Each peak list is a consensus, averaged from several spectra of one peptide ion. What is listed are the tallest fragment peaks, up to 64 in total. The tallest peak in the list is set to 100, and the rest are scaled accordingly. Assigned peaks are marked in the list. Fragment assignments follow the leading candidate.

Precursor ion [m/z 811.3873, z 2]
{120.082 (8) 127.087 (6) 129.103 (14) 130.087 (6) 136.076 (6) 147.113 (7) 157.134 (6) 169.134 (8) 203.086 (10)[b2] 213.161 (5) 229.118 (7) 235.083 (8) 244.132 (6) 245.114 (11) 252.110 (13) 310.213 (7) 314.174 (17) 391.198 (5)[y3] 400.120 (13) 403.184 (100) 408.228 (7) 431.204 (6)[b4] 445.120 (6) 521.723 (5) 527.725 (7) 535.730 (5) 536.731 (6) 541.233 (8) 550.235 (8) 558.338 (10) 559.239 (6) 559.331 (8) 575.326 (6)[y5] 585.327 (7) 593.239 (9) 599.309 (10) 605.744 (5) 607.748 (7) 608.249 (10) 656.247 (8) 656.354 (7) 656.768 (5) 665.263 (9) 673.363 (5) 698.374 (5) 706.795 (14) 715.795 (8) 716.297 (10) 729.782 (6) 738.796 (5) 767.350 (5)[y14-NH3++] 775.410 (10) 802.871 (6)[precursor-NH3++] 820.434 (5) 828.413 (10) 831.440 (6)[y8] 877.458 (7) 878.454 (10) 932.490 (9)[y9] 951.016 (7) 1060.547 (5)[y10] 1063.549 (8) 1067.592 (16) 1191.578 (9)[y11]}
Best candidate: AMVEMQTNAALAESR 0.90
PTMs: none | Calculated mass: 1620.7600 Da | Matched intensity: 11% | Bond coverage: 7 of 14 | Order taken from the database: A1-M2, V3-E4, N8-A10, L11-A12, E13-R15

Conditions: The sample is from Escherichia coli. Fragmentation was carried out by HCD.